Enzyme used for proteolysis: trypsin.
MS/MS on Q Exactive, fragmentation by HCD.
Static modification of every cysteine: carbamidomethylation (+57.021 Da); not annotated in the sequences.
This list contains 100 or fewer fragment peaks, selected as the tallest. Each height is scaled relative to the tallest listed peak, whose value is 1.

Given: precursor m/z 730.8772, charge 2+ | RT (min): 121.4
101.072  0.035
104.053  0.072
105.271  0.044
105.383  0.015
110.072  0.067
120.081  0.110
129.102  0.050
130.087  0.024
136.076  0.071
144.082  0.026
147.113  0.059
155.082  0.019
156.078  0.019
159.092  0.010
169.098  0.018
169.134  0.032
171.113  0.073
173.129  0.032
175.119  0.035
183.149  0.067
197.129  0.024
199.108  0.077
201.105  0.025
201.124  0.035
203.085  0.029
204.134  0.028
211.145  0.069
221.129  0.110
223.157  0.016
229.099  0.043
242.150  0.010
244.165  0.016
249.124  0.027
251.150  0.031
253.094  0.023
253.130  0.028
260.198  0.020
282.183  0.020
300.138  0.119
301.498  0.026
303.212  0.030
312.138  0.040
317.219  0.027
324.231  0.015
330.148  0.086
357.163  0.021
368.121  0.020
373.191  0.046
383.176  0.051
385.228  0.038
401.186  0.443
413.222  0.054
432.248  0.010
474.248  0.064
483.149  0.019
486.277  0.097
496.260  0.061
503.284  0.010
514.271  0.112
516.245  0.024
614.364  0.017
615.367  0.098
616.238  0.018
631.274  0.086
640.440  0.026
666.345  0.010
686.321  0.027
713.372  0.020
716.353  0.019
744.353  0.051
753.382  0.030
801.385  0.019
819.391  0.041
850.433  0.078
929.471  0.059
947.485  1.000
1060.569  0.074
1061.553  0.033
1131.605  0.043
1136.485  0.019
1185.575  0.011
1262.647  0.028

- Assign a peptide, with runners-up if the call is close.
  TPMAIPPSYADLGK (confident)

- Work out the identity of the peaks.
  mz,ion
147.11,y1
204.13,y2
317.22,y3
432.25,y4
503.28,y5
666.35,y6
753.38,y7
850.43,y8
947.49,y9
474.25,y9²⁺
1060.57,y10
1131.61,y11
1262.65,y12
199.11,b2
330.15,b3
401.19,b4
514.27,b5
129.10,y1-H2O
130.09,y1-NH3
929.47,y9-H2O
312.14,b3-H2O
383.18,b4-H2O
496.26,b5-H2O
171.11,a2
373.19,a4
486.28,a5
183.15,internal IP-CO
201.11,internal PM-CO
203.09,internal MA
211.15,internal IP
229.10,internal PM
282.18,internal AIP
300.14,internal PMA
413.22,internal PMAI
516.25,internal PPSYA
631.27,internal PPSYAD
104.05,Imm-M
136.08,Imm-Y

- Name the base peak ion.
  The peak at m/z 947.485 comes from y9, that is, the last 9 residues (PPSYADLGK), charge 1+.

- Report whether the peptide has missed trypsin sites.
  None present.

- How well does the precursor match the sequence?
  Compared with the calculated m/z (730.8763), the error amounts to +1.2 ppm.